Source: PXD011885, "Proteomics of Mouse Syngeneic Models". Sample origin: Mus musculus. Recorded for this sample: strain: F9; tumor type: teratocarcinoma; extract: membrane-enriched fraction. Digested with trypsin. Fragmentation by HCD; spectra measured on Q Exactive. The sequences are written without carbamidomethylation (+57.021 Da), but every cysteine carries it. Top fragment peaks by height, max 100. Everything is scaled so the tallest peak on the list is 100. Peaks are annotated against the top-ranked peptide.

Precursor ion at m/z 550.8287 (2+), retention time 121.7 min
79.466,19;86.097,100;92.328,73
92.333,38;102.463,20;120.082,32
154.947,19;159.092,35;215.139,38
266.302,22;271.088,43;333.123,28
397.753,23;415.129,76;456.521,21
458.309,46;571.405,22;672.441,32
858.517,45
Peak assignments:
y4 458.31
y6 672.44
y7 858.52
a2 215.14
L/I immonium 86.10
W immonium 159.09
What it could be:
1. ELWTILLGR: probable
Molecular formula: C52H85N13O13 | Calculated mass: 1099.6390 Da | Share of listed intensity explained: 40% | Bonds covered: 3 of 8 | Protein: Nucleoporin NUP188 (Nup188, Q6ZQH8) | Residues: 15-23 | Taxon: Mus musculus | Observed mass: 1099.643 Da